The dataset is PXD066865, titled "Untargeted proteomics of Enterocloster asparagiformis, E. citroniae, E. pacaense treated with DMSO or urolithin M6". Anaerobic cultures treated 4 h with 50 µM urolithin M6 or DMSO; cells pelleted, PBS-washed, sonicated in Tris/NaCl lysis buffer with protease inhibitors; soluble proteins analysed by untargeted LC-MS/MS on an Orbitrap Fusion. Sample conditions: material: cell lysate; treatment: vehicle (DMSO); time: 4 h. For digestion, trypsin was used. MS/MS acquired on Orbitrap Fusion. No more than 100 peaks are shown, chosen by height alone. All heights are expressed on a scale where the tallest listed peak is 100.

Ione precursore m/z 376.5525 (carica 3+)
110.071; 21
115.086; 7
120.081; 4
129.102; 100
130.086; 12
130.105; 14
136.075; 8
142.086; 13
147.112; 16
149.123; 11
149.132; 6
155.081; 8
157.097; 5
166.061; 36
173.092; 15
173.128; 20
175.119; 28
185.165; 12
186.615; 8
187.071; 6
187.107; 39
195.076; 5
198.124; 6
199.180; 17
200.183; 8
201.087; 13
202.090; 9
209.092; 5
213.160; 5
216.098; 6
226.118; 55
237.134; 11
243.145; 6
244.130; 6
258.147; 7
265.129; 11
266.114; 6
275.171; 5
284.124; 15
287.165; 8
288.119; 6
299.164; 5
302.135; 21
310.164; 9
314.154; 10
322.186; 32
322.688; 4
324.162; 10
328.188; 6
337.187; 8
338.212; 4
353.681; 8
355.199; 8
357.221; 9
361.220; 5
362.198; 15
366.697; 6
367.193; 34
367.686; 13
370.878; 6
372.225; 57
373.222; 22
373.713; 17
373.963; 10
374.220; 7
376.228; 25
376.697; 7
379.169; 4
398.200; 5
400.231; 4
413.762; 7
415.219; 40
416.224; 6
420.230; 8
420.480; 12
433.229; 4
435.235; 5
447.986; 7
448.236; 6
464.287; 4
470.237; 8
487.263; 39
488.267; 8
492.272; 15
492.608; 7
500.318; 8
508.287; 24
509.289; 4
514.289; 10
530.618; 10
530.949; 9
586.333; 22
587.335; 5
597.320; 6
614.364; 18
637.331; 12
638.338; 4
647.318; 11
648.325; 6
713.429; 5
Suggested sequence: DK(cm)LVNKPQK
Estimated confidence: 75%
Not ruled out: none
Observed mass: 1126.636 Da
Identified fragments: 129.102 y1-H2O | 372.225 y3 | 415.219 b3 | 302.135 b2 | 614.364 y5 | 147.112 y1 | 284.124 b2-H2O | 130.105 y1-H2O 13C | 130.086 y1-NH3 | 514.289 b4 | 357.221 y6²⁺ | 186.615 y3²⁺ | 500.318 y4 | 355.199 y3-NH3 | 413.762 y7²⁺ | 258.147 y2-NH3 | 370.878 parent-NH3³⁺ | 416.224 b3 13C | 275.171 y2 | 713.429 y6 | 338.212 y8³⁺